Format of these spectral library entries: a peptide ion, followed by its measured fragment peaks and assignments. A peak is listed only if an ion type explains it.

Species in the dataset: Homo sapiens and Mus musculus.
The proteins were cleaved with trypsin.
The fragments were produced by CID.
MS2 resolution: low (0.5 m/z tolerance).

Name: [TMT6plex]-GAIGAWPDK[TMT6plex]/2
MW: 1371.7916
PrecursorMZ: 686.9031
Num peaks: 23
287.13 6 b1
330.13 9 a2
358.00 25 b2
376.17 100 y1
377.19 11 y1 M+1
471.16 20 b3
472.20 5 b3 M+1
491.23 4 y2
528.21 10 b4
588.35 58 y3
589.50 7 y3 M+1
599.26 33 b5
600.22 6 b5 M+1
678.11 27 p-18^2
756.32 6 y4-18
757.28 9 y4-17
758.47 5 y4-17 M+1
774.30 25 y4
902.42 24 y6
997.44 72 b8
998.55 15 b8 M+1
1015.53 22 y7
1016.45 9 y7 M+1
Posterior probability: 0.99

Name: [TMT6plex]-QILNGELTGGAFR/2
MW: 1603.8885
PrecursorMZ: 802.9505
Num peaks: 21
330.13 25 a1
357.88 66 b1
471.31 52 b2
556.21 22 a3
584.10 34 b3
608.20 38 y6
698.26 38 b4
721.26 34 y7
722.08 17 y7 M+1
793.59 62 p-18^2
850.22 33 y8
884.27 39 b6
1021.34 62 y10
1022.42 43 y10 M+1
1098.56 17 b8
1134.38 100 y11
1212.39 18 b10
1213.38 16 b10 M+1
1247.30 69 y12
1248.49 34 y12 M+1
1430.43 20 b12
Posterior probability: 0.99

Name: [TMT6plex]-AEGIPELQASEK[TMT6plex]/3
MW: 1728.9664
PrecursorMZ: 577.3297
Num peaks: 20
376.11 49 y1
377.17 8 y1 M+1
470.12 17 b7^2
505.40 22 y2
560.99 13 b9-18^2
565.46 42 y8^2
569.88 100 b9^2
571.46 93 p-18^3
592.19 39 y3
593.31 9 y3 M+1
600.23 29 b4
601.18 8 b4 M+1
604.19 19 b10-18^2
613.32 36 b10^2
663.33 18 y4
668.86 35 b11-18^2
677.85 20 b11^2
826.35 7 b6
939.50 6 b7
1067.50 3 b8
Posterior probability: 0.99

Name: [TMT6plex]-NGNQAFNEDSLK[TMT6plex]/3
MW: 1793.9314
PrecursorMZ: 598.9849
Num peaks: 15
344.13 2 b1
376.22 52 y1
377.12 15 y1 M+1
489.31 13 y2
490.36 3 y2 M+1
552.59 18 b8^2
576.29 10 y3
577.31 3 y3 M+1
610.26 6 b9^2
654.06 46 b10^2
701.81 100 b11-18^2
710.59 47 b11^2
714.22 12 b5
861.36 7 b6
862.55 4 b6 M+1
Posterior probability: 0.99

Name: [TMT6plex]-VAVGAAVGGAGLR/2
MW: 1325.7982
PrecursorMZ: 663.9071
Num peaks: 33
329.22 51 b1
399.14 9 y4-17
400.08 56 b2
401.03 8 b2 M+1
455.20 4 y5-18
456.12 13 y5-17
471.19 9 a3
473.05 10 y5
499.28 45 b3
500.32 4 b3 M+1
530.16 11 y6
556.19 15 b4
557.16 6 b4 M+1
627.24 16 b5
628.19 4 b5 M+1
629.32 12 y7
654.79 51 p-18^2
698.38 29 b6
699.32 12 b6 M+1
700.21 14 y8
771.43 11 y9
797.31 19 b7
798.21 12 b7 M+1
828.34 76 y10
829.50 27 y10 M+1
854.42 8 b8
911.42 6 b9
927.48 42 y11
928.34 16 y11 M+1
982.57 12 b10
998.51 100 y12
999.56 30 y12 M+1
1039.46 12 b11
Posterior probability: 0.99